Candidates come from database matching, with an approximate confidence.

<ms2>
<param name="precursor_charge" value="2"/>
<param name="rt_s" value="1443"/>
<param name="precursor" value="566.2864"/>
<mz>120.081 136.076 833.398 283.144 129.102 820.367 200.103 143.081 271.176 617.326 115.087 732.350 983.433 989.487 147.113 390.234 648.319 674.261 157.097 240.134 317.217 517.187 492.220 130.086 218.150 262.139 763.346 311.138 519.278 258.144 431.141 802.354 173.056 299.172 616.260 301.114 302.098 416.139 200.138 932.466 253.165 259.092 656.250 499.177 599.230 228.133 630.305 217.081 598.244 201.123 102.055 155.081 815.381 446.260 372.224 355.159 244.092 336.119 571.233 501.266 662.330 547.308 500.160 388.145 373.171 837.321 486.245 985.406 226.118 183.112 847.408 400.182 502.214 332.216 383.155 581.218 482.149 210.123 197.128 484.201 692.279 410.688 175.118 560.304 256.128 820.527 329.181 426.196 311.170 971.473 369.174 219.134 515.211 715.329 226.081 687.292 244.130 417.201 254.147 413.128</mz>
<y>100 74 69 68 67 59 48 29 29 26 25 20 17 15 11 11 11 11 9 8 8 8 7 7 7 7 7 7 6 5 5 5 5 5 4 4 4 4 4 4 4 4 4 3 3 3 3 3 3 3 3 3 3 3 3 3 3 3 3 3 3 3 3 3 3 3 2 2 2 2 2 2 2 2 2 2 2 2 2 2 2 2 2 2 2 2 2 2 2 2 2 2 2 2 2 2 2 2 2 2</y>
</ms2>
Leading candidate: AAGVTDGNEVAK [firm, 99%]
Modified residues: none
Calculated mass: 1130.5568 Da
Mass error: +1.3 ppm
Explained intensity: 44%
Bond coverage: 10 of 11
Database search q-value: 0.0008
Protein: Adenosine 5'-monophosphoramidase HINT2 (HINT2, Q9BX68)
Position in protein: 31-42
Precursor neutral mass: 1130.558 Da
Cleavage: one end was not made by the enzyme
Assigned peaks: 102.06 imm(E) | 115.09 a2 | 129.10 y1-H2O | 130.09 y1-NH3 | 143.08 b2 | 147.11 y1 | 200.10 b3 | 200.14 y2-H2O | 201.12 y2-NH3 | 218.15 y2 | 228.13 internal AGV | 240.13 internal GVT-H2O | 258.14 internal GVT | 271.18 a4 | 299.17 b4 | 301.11 internal GNE | 317.22 y3 | 329.18 internal AGVT | 373.17 internal GVTD | 388.15 internal TDGN | 400.18 internal GNEV | 416.14 internal DGNE | 417.20 y8++ | 446.26 y4 | 486.25 y10-H2O++ | 560.30 y5 | 617.33 y6 | 715.33 y7-NH3 | 732.35 y7 | 815.38 y8-H2O | 833.40 y8 | 932.47 y9 | 971.47 y10-H2O | 989.49 y10

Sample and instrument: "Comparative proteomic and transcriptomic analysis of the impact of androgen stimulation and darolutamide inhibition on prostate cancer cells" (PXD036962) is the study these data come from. The origin of the sample is Homo sapiens. The sample: strain: VCaP; material: prostate cancer cell line. Enzyme: trypsin. The mass spectrometer used was Q Exactive Plus, with HCD as the fragmentation method.